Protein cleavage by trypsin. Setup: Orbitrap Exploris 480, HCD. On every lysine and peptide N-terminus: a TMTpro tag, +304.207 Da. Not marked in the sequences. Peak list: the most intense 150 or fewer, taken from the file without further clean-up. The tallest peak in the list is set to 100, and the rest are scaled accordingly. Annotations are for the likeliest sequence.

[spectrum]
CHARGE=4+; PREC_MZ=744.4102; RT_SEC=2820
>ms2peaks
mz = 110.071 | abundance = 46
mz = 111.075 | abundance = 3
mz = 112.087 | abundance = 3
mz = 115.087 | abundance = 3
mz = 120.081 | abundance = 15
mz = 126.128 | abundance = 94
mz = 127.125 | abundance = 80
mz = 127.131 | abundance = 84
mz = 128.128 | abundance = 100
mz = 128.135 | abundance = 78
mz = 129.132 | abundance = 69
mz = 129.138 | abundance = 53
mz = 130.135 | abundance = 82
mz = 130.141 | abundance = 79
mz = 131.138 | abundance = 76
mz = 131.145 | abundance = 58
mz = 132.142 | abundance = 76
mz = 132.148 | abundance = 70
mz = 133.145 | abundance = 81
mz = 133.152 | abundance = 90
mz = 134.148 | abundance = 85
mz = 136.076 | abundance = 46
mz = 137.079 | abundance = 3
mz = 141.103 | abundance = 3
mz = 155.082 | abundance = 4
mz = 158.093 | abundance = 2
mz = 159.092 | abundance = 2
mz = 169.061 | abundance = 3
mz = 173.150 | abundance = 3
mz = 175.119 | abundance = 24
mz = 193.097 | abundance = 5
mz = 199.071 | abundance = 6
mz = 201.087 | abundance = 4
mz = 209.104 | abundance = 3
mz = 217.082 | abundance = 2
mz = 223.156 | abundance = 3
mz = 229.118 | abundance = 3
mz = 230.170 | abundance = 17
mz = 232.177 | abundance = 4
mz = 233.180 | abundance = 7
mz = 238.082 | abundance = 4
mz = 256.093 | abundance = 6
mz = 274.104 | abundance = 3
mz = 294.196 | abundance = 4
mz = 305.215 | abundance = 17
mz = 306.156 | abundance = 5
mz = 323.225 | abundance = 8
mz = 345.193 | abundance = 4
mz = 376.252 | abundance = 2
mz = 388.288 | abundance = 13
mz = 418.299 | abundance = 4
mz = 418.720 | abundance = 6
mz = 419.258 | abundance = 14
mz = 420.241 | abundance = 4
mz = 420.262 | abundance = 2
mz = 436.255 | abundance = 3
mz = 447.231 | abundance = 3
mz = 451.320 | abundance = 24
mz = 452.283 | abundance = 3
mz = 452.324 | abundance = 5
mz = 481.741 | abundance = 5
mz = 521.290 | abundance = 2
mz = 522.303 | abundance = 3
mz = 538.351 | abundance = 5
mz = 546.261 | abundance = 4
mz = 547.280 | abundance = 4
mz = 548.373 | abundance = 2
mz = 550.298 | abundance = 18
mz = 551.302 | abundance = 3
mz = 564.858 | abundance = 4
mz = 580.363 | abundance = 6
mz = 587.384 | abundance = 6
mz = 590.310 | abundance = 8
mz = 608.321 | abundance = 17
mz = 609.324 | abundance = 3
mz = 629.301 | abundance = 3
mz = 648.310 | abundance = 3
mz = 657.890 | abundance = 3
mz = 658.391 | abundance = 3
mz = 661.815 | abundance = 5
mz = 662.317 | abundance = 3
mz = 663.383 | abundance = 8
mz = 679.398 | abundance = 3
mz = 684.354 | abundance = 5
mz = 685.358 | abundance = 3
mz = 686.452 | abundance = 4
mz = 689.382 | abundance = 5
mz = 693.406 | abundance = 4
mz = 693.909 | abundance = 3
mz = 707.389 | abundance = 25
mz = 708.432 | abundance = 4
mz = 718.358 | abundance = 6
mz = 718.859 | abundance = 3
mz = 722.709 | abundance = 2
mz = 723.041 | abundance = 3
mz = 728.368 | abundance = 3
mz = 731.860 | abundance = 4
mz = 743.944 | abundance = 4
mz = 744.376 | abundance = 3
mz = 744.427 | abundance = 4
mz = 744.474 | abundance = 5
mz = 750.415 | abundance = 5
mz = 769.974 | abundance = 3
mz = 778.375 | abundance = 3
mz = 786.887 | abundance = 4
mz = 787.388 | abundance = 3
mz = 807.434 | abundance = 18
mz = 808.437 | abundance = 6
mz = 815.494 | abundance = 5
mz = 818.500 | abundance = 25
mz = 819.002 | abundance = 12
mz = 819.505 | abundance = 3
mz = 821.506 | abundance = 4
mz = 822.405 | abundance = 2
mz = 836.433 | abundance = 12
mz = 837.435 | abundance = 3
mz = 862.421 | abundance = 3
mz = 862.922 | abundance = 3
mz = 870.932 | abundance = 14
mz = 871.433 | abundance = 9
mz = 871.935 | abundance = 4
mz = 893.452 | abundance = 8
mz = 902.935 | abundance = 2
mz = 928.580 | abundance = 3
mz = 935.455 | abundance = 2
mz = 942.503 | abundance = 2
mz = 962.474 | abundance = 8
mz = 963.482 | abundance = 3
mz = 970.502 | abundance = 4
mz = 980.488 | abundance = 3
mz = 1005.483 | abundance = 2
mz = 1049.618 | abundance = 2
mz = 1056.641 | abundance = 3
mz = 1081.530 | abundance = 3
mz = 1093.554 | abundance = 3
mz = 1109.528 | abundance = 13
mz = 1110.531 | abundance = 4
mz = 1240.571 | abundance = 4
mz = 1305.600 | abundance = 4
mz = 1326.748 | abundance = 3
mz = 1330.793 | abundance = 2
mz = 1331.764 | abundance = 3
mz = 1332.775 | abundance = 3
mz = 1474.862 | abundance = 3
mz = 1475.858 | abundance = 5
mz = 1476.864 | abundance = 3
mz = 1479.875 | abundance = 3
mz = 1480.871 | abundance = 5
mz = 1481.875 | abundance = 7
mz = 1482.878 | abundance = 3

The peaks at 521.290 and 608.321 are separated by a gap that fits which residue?
Difference 87.031, in line with serine (S) (residue mass 87.032).

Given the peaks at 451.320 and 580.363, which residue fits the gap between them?
The gap amounts to 129.043; the matching residue is glutamate (E) at residue mass 129.043.

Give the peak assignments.
mz,ion
126.128,reporter ion
127.125,reporter ion
127.131,reporter ion
128.128,reporter ion
128.135,reporter ion
129.132,reporter ion
129.138,reporter ion
130.135,reporter ion
130.141,reporter ion
131.138,reporter ion
131.145,reporter ion
132.142,reporter ion
132.148,reporter ion
133.145,reporter ion
133.152,reporter ion
134.148,reporter ion
256.093,EGS-H2O internal
274.104,EGS internal
305.215,cleaved tag
420.241,b1+
451.320,y1+
452.324,y1+ iso1
521.290,b2+
580.363,y2+
587.384,PGK internal
590.310,b3-H2O+
608.321,b3+
609.324,b3+ iso1
679.398,a4+
686.452,VPGK internal
689.382,b4-H2O+
707.389,b4+
769.974,y8++
808.437,a5+
815.494,PGKVE internal
818.500,y9++
819.002,y9++ iso1
819.505,y9++ iso2
821.506,y4+
836.433,b5+
837.435,b5+ iso1
893.452,b6+
928.580,PGKVEL internal
962.474,b7-H2O+
963.482,b7-H2O+ iso1
980.488,b7+
1049.618,y6+
1081.530,a8+
1109.528,b8+
1110.531,b8+ iso1
1240.571,b9+

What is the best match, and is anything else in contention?
DTSVEGSEMVPGKVELQEK [secure]